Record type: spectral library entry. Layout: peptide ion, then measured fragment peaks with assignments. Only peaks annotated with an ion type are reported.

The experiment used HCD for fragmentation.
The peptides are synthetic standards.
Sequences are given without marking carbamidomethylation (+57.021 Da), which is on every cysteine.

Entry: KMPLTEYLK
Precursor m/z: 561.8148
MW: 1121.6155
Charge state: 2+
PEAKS
129.102 999 [y1-H2O]
130.087 60 [y1-NH3]
136.076 44 [immonium Y]
147.113 95 [y1]
242.132 27 [b2-H2O]
242.185 12 [y2-H2O]
243.116 21 [b2-NH3]
260.143 67 [b2]
260.196 67 [y2]
294.181 52 [int. PLT-H2O]
312.192 89 [int. PLT]
326.171 15 [int. LTE-H2O]
342.184 13 [int. MPL]
344.183 19 [int. LTE]
394.161 112 [int. TEY]
423.259 88 [y3]
432.247 82 [y7²⁺]
441.234 167 [int. PLTE]
507.245 40 [int. LTEY]
534.290 16 [y4-H2O]
552.302 53 [y4]
604.298 155 [int. PLTEY]
653.351 173 [y5]
717.383 48 [int. PLTEYL]
766.436 92 [y6]
845.475 23 [y7-H2O]
863.487 380 [y7]
994.525 41 [y8]
Posterior probability: 99%

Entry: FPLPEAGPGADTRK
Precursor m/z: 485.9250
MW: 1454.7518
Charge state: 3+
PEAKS
120.081 407 [immonium F]
127.087 41 [int. GP-CO]
129.102 125 [y1-H2O]
130.087 30 [y1-NH3]
147.113 51 [y1]
155.082 47 [int. GP]
183.149 354 [int. PL-CO]
199.108 166 [int. PE-CO]
202.635 25 [y3²⁺]
211.144 156 [int. PL]
217.133 238 [a2]
226.119 38 [int. AGP]
227.103 285 [int. PE]
245.129 262 [b2]
295.666 34 [y5²⁺]
298.140 180 [int. PEA]
341.146 40 [int. PGAD]
355.161 114 [int. PEAG]
358.213 70 [b3]
366.856 128 [y11³⁺]
372.704 353 [y7²⁺]
401.215 124 [y8²⁺]
404.262 487 [y3]
436.733 129 [y9²⁺]
492.248 57 [y10-H2O²⁺]
501.254 95 [y10²⁺]
508.277 23 [int. PLPEA]
519.293 160 [y4]
540.776 72 [y11-H2O²⁺]
549.781 999 [y11²⁺]
565.300 57 [int. PLPEAG]
584.307 118 [b5]
590.326 126 [y5]
597.313 28 [y12-H2O²⁺]
606.323 141 [y12²⁺]
647.348 427 [y6]
654.855 26 [y13²⁺]
655.347 41 [b6]
684.373 56 [a7]
694.354 31 [b7-H2O]
712.365 137 [b7]
744.400 288 [y7]
801.422 204 [y8]
866.441 25 [b9]
872.459 322 [y9]
1001.502 93 [y10]
1098.554 75 [y11]
Posterior probability: 99%

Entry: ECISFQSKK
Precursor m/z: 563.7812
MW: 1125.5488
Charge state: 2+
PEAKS
129.102 28 [y1-H2O]
130.087 12 [y1-NH3]
147.113 40 [y1]
216.134 11 [int. SK]
262.086 22 [a2]
272.070 124 [b2-H2O]
275.208 18 [y2]
290.081 144 [b2]
362.240 51 [y3]
362.703 13 [y6²⁺]
363.164 11 [int. SFQ]
385.154 41 [b3-H2O]
403.165 20 [b3]
419.245 33 [y7²⁺]
472.186 34 [b4-H2O]
473.272 14 [y4-NH3]
490.301 40 [y4]
499.261 84 [y8²⁺]
554.777 999 [precursor-H2O²⁺]
637.368 71 [y5]
706.388 13 [y6-H2O]
707.376 12 [y6-NH3]
724.399 271 [y6]
837.484 155 [y7]
Posterior probability: 99%

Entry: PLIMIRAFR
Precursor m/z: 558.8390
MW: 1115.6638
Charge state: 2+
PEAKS
112.087 65 [immonium R-NH3]
120.081 117 [immonium F]
175.119 713 [y1]
183.149 908 [a2]
199.180 86 [int. LI-CO]
211.144 999 [b2]
227.175 94 [int. LI]
324.227 276 [b3]
393.222 174 [y3]
397.231 74 [y6²⁺]
453.771 300 [y7²⁺]
455.267 118 [b4]
510.313 357 [y8²⁺]
532.297 232 [y4-NH3]
549.317 101 [y4]
549.836 284 [precursor-H2O²⁺]
550.328 883 [precursor-NH3²⁺]
645.382 306 [y5-NH3]
724.451 79 [b6]
776.425 660 [y6-NH3]
793.445 183 [y6]
889.508 871 [y7-NH3]
906.534 221 [y7]
914.563 177 [a8]
942.561 346 [b8]
1002.595 302 [y8-NH3]
1019.613 70 [y8]
Posterior probability: 99%

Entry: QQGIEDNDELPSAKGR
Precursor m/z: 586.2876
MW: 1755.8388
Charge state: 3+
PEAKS
143.118 121 [int. GI-CO]
159.076 25 [int. SA]
171.112 33 [int. GI]
175.120 81 [y1]
230.077 32 [int. DN]
232.141 52 [y2]
239.113 30 [b2-H2O]
240.098 90 [b2-NH3]
245.077 44 [int. ED]
297.120 94 [b3-NH3]
308.182 230 [y6²⁺]
345.104 31 [int. DND]
359.119 33 [int. EDN]
360.236 39 [y3]
364.725 35 [y7²⁺]
409.218 42 [b4-H2O]
410.202 45 [b4-NH3]
431.270 59 [y4]
474.147 51 [int. EDND]
518.306 126 [y5]
538.260 44 [b5-H2O]
543.780 26 [y10²⁺]
597.350 37 [y6-H2O]
598.337 48 [y6-NH3]
601.298 46 [y11²⁺]
615.358 999 [y6]
653.288 42 [b6-H2O]
656.814 39 [y12-H2O²⁺]
657.305 53 [y12-NH3²⁺]
665.812 75 [y12²⁺]
728.443 103 [y7]
750.875 33 [y14²⁺]
857.491 50 [y8]
882.360 82 [b8-H2O]
883.344 38 [b8-NH3]
972.506 35 [y9]
1011.400 102 [b9-H2O]
Posterior probability: 99%

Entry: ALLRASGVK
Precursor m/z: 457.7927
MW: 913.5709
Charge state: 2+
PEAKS
129.102 646 [y1-H2O]
130.086 304 [y1-NH3]
147.113 691 [y1]
157.133 193 [a2]
185.128 111 [b2]
246.181 57 [y2]
303.202 38 [y3]
365.733 60 [y7²⁺]
373.211 21 [y4-NH3]
390.234 24 [y4]
413.756 24 [y8-NH3²⁺]
422.275 97 [y8²⁺]
448.793 150 [precursor-H2O²⁺]
454.313 35 [b4]
461.269 41 [y5]
600.347 21 [y6-NH3]
612.388 63 [b6]
617.374 67 [y6]
641.407 22 [a7]
669.404 420 [b7]
712.442 28 [y7-H2O]
713.433 62 [y7-NH3]
730.458 201 [y7]
740.477 384 [a8]
768.473 999 [b8]
Posterior probability: 99%